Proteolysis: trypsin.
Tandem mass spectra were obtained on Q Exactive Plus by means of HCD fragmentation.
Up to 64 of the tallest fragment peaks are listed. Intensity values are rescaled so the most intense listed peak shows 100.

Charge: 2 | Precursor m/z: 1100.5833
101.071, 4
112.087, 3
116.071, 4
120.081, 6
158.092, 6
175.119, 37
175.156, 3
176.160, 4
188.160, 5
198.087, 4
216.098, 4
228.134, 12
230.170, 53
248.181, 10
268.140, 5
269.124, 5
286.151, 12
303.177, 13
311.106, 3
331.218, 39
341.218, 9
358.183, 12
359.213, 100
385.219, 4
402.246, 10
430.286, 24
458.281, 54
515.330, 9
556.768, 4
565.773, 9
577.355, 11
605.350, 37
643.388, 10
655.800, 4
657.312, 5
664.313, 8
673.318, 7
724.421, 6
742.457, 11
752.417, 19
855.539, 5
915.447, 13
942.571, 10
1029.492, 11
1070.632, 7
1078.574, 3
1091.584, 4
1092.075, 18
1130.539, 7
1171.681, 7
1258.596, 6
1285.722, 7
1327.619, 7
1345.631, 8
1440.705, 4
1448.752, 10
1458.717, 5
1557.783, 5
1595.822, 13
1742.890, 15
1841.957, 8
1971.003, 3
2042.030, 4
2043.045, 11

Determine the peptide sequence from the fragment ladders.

The precursor ion at m/z 1100.5833 carries charge 2+, so its neutral mass is 2199.152 Da.

The y series is read from the C-terminus and starts from water plus a proton (19.018):
y1 175.119: +156.101 = R
y2 303.177: +128.058 = Q
y3 402.246: +99.069 = V
y4 515.330: +113.084 = L/I
y5 643.388: +128.058 = Q
y6 742.457: +99.069 = V
y7 855.539: +113.082 = L/I
y8 942.571: +87.032 = S
y9 1070.632: +128.061 = Q
y10 1171.681: +101.049 = T
y11 1285.722: +114.041 = N
y12 1448.752: +163.030 = M(+31.99)
y13 1595.822: +147.070 = F
y14 1742.890: +147.068 = F
y15 1841.957: +99.067 = V
From the last y ion to the intact peptide (MH+): 358.20 = E with the terminal +229.16

From a start of one proton (1.007), the b ions read from the N-terminal end:
b1 359.213: +358.206 = E with the terminal +229.16
b2 458.281: +99.068 = V
b3 605.350: +147.069 = F
b4 752.417: +147.067 = F
b5 915.447: +163.030 = M(+31.99)
b6 1029.492: +114.045 = N
b7 1130.539: +101.047 = T
b8 1258.596: +128.057 = Q
b9 1345.631: +87.035 = S
b10 1458.717: +113.086 = L/I
b11 1557.783: +99.066 = V

matched_peptide = (+229.16)-EVFFM(+31.99)NTQSIVQLVQR; calculated_mass = 2199.156 Da. Note that the steps do not separate L from I.

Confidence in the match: 90%
Peaks accounted for:
imm Q 101.071
imm R-NH3 112.087
imm F 120.081
y1-NH3 158.092
y1 175.119
int(NT-H2O) 198.087
int(NT) 216.098
int(VQ) 228.134
whole tag 230.170
y2-NH3 286.151
y2 303.177
int(FM(+31.99)) 311.106
a1 331.218
int(IVQ) 341.218
b1 359.213
y3-NH3 385.219
y3 402.246
a2 430.286
b2 458.281
y4 515.330
a3 577.355
b3 605.350
y5 643.388
a4 724.421
y6 742.457
b4 752.417
y7 855.539
b5 915.447
y8 942.571
b6 1029.492
y9 1070.632
precursor-H2O(2+) 1091.584
precursor-NH3(2+) 1092.075
b7 1130.539
y10 1171.681
b8 1258.596
y11 1285.722
b9-H2O 1327.619
b9 1345.631
b10-H2O 1440.705
y12 1448.752
b10 1458.717
b11 1557.783
y13 1595.822
y14 1742.890
y15 1841.957